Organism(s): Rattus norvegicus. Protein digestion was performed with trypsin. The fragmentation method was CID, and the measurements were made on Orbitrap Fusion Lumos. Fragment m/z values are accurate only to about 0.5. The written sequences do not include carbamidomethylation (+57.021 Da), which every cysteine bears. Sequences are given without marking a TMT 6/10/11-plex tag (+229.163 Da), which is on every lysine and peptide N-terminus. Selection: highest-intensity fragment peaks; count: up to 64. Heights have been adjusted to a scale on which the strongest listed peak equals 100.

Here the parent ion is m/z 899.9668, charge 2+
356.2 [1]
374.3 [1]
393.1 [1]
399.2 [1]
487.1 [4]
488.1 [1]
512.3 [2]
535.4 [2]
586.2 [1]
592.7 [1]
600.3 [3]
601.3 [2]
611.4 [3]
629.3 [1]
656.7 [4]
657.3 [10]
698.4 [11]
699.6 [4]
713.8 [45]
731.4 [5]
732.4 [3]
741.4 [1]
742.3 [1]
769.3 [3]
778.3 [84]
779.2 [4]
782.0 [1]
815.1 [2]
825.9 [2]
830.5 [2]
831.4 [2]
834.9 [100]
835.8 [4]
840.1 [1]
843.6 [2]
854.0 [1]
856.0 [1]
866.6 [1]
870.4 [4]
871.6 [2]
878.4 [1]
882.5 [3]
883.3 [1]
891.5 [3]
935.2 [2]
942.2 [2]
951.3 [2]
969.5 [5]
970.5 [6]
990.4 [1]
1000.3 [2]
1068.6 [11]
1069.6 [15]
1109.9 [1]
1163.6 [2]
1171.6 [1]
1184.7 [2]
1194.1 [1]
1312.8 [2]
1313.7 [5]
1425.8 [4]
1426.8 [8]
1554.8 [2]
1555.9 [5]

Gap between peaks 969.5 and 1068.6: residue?
A difference of 99.1 is observed; it matches valine (V), residue mass 99.1.

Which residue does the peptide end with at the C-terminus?
It is leucine or isoleucine (L/I).

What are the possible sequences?
YYGGAEVVDEIELL, probability 0.99

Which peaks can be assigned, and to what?
374.3 y(3); 731.4 y(6); 830.5 y(7); 870.4 b(6); 969.5 b(7); 1068.6 b(8); 1312.8 b(10); 1425.8 b(11); 1554.8 b(12); 732.4 y(6) 13C; 871.6 b(6) 13C

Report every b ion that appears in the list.
b6, b7, b8, b10, b11 and b12.

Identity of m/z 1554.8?
Assignment for m/z 1554.8: b(12), i.e. the first 12 residues (YYGGAEVVDEIE), charge 1+.

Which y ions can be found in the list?
y3, y6 and y7.

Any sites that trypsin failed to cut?
No site was missed.